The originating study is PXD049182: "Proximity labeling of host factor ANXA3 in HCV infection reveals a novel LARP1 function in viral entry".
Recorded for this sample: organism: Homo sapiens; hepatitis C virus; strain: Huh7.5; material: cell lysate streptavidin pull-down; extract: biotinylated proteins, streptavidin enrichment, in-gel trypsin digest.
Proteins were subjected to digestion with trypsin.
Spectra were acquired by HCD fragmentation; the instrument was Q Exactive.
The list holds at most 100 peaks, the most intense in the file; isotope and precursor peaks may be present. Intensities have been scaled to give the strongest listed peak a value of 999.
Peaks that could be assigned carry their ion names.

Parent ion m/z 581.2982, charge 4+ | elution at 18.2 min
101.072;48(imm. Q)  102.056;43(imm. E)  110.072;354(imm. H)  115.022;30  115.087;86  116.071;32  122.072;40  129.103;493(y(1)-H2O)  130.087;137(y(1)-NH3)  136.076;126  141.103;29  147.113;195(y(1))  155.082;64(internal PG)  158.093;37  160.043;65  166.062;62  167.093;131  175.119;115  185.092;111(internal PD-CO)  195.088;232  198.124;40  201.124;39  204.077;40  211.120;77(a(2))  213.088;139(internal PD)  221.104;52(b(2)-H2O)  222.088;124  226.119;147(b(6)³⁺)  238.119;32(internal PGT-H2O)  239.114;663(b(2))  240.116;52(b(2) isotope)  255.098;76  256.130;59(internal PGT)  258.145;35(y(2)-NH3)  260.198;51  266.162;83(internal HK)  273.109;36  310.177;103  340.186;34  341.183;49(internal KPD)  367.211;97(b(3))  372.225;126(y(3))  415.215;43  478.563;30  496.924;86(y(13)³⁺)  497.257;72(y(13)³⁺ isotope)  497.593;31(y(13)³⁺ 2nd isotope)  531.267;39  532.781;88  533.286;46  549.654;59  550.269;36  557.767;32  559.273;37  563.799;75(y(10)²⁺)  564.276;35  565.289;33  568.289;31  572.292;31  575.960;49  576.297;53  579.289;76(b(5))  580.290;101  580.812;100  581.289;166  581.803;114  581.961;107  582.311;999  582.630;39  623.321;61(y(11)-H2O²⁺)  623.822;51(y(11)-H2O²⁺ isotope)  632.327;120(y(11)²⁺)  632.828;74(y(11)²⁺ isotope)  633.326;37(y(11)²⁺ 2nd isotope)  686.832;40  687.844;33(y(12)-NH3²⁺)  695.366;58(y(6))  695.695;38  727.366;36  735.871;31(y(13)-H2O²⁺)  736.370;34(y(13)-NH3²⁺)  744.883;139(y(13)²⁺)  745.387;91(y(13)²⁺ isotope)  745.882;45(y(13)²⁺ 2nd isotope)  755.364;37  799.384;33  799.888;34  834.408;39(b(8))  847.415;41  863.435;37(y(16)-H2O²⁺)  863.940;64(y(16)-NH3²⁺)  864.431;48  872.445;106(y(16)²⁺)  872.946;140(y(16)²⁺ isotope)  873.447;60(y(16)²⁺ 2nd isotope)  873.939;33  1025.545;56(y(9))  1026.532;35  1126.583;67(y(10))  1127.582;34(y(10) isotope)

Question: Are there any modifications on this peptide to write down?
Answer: The answer is no.

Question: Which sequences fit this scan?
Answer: THKPDPGTPQHTSSRPPEPQK
Posterior probability: 99%

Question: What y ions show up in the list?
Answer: y1, y3, y6, y9, y10, y11, y13 and y16.

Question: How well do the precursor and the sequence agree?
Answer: Expected m/z 581.2951; deviation +5.3 ppm.

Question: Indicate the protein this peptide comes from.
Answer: Tight junction protein 2 (TJP2, Q9UDY2, Homo sapiens), residues 1124 to 1144.